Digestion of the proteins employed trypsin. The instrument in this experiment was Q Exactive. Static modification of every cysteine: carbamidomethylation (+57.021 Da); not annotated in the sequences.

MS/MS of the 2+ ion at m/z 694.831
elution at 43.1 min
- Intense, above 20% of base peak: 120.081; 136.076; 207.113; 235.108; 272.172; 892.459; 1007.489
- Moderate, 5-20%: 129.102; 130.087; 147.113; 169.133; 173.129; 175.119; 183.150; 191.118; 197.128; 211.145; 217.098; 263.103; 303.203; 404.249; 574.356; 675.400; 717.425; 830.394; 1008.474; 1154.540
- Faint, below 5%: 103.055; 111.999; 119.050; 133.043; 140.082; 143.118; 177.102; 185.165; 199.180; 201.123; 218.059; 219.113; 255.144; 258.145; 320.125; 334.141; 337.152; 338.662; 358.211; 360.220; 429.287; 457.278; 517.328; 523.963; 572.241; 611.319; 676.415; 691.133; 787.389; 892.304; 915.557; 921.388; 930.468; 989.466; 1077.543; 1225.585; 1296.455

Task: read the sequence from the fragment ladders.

With m/z 694.831 and charge 2+, the precursor has a neutral mass of 1387.647 Da.

y-ion ladder, read starting at the C-terminus, from H2O plus a proton (19.018):
y1 147.113: +128.095 = K
y? 303.203: +156.090 = possibly R, or G + V
y? 404.249: +101.046 = T
y? 517.328: +113.079 = L/I
y? 574.356: +57.028 = G
y? 675.400: +101.044 = T
y? 892.459: +217.059 = possibly C(+57.02) + G
y? 1007.489: +115.030 = D
y? 1154.540: +147.051 = F
y? 1225.585: +71.045 = A
Subtracting the last y ion from MH+: 163.07 = Y

Sequence with mass gaps: YAFD(217.059 Da)TGLT(156.090 Da)K. L = Leu or Ile.

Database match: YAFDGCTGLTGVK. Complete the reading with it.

217.059 Da is GC[+57.0215], whose residues add up to 217.052.
156.090 Da is GV, whose residues add up to 156.090.
Whole peptide: calculated 1387.644 Da, measured 1387.647.

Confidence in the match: very strong, 99%
Interpreted peaks: 136.076 [imm Y], 120.081 [imm F], 207.113 [a2], 235.108 [b2], 892.459 [y9], 1007.489 [y10], 404.249 [y4], 1154.540 [y11], 147.113 [y1], 303.203 [y3], 574.356 [y6], 191.118 [int(AF-CO)], 263.103 [int(FD)], 675.400 [y7], 129.102 [y1-H2O], 217.098 [b2-H2O], 130.087 [y1-NH3], 1225.585 [y12], 334.141 [int(AFD)], 989.466 [y10-H2O], 517.328 [y5], 219.113 [int(AF)], 320.125 [int(FDG)], 218.059 [int(GC)], 133.043 [imm C(cam)], 258.145 [int(TGV)]